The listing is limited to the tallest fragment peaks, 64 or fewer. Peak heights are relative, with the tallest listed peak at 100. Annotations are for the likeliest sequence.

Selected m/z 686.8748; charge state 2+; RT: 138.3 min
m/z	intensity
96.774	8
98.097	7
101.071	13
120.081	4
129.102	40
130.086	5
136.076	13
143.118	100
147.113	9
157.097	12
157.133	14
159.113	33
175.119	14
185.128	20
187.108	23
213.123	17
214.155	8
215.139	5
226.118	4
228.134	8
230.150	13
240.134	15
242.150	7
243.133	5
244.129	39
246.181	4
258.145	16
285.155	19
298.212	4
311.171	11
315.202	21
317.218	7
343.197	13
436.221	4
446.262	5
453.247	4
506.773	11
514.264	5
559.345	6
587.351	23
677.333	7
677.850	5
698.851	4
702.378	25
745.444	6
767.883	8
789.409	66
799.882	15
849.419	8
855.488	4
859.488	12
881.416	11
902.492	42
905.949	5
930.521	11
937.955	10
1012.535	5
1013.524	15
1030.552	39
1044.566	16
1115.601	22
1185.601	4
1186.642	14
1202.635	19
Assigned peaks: 147.113 (y1) | 246.181 (y2) | 317.218 (y3) | 446.262 (y4) | 559.345 (y5) | 745.444 (y7) | 859.488 (y8) | 930.521 (y9) | 1044.566 (y10) | 1115.601 (y11) | 1202.635 (y12) | 258.145 (b2) | 514.264 (b5) | 129.102 (y1-H2O) | 130.086 (y1-NH3) | 1185.601 (y12-NH3) | 240.134 (b2-H2O) | 311.171 (b3-H2O) | 143.118 (a1) | 230.150 (a2)
Likeliest peptide: (+57.02)-LSANANSVLEAVK, leaning, 80% or anything else, doubtful, 20%

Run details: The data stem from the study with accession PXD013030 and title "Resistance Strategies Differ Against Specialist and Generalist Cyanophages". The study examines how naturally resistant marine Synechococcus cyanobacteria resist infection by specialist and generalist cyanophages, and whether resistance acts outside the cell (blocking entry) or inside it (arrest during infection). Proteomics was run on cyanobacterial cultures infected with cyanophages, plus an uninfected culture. Experimental condition: organism: Synechococcus; treatment: cyanophage infection. Proteolytic enzyme: trypsin. Precursors were fragmented using HCD; instrument: Q Exactive.